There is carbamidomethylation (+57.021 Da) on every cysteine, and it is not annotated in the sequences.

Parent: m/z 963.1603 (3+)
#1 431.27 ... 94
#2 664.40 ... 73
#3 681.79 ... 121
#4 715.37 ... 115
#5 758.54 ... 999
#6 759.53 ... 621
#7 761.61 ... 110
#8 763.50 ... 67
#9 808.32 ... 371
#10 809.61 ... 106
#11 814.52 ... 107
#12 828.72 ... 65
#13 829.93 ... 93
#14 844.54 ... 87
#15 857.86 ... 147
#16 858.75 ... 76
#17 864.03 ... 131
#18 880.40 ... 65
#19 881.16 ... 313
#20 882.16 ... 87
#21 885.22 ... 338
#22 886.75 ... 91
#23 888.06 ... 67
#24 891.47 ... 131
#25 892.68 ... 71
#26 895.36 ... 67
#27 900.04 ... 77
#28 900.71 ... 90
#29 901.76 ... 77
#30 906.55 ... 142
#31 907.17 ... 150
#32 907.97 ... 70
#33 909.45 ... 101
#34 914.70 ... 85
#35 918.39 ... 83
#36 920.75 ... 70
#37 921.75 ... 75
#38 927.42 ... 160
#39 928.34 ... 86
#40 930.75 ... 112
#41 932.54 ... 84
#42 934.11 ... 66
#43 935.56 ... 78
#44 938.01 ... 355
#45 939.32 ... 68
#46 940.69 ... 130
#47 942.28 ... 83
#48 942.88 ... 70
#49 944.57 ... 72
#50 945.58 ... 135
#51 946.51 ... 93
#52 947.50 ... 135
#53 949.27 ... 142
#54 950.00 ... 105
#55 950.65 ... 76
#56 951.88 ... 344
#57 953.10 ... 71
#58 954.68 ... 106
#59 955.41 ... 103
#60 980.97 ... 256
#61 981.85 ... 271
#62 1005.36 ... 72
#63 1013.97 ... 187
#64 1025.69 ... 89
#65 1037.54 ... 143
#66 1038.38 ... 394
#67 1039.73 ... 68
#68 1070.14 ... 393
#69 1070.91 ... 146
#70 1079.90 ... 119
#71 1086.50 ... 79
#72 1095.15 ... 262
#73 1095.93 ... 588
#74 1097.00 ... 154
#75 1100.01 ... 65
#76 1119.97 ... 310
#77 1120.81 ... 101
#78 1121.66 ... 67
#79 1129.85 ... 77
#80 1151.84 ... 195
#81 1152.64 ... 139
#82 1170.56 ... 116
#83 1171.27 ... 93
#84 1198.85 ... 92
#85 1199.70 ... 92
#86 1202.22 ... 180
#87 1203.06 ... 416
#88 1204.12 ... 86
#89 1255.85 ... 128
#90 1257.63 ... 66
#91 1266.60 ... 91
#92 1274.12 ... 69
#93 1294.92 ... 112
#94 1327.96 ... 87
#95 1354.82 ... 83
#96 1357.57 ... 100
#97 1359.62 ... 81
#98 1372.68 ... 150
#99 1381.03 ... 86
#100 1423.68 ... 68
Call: VAEGQTLDLSCVVPGQAHAQVTWHKR
Conf.: confident, 99%
Precursor mass error: +1.1 ppm
Share of listed intensity explained: 23%
Bonds covered: 11 of 25
From protein: Basement membrane-specific heparan sulfate proteoglycan core protein (Hspg2, Q05793)
Protein positions: 2160-2185
Order not shown by the fragments: V1-E3, G4-Q5, S10-V12, P14-H18, Q20-K25
Fragment assignments: y13(2+) (758.54); y14(2+) (808.32); b8 (814.52); b9-18 (909.45); b9 (927.42); b9 13C (928.34); y7 (954.68); y17(2+) (980.97); y8 (1025.69); y18(2+) (1037.54); y19(2+) (1095.15); y20(2+) (1151.84); y21(2+) (1202.22); y23(2+) (1294.92); b25(2+) (1357.57); b13 (1372.68)

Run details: Species of origin: Mus musculus. Recorded for this sample: strain: 4T1; material: extracellular vesicles; treatment: paclitaxel; time: 72 h; medium: EV-depleted medium with 5% FBS. The measurements were made on LTQ Orbitrap Elite. Low-resolution MS/MS; allow 0.5 m/z on fragment masses.